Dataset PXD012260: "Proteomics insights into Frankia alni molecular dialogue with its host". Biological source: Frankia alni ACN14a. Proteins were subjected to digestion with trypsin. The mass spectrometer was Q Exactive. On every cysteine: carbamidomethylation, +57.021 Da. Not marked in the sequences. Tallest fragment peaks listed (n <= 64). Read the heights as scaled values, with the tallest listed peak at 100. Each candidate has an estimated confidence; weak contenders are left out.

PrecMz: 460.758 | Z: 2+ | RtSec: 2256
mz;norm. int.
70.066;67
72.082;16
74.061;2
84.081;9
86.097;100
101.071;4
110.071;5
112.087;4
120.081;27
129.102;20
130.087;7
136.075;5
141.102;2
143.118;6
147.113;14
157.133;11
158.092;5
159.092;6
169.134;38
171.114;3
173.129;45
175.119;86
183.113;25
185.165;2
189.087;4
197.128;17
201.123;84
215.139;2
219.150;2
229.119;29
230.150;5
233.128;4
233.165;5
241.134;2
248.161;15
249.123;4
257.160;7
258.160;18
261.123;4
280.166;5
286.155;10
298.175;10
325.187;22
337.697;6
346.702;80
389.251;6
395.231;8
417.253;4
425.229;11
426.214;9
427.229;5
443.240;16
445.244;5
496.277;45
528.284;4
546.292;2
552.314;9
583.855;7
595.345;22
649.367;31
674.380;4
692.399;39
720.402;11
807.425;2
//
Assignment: LDPVTFTK
Estimated confidence: 0.99
Next best: none close
Modifications: none
Formula: C43H69N9O13
Bonds covered: 7 of 7
Protein: Membrane protein (FRAAL0925, Q0RS74)
Organism: Frankia alni
Stretches of unproven order: none
Identified fragments:
- immonium P, 70.066
- immonium V, 72.082
- immonium T, 74.061
- immonium K-NH3, 84.081
- immonium L/I, 86.097
- immonium F, 120.081
- y1-H2O, 129.102
- y1-NH3, 130.087
- y1, 147.113
- PV-CO internal, 169.134
- PV internal, 197.128
- a2, 201.123
- b2, 229.119
- y2-H2O, 230.150
- y2, 248.161
- TF internal, 249.123
- y5 2+, 298.175
- y6-H2O 2+, 337.697
- y6 2+, 346.702
- y3, 395.231
- PVTF internal, 445.244
- y4, 496.277
- PVTFT internal, 546.292
- y5, 595.345
- y6, 692.399
- y7, 807.425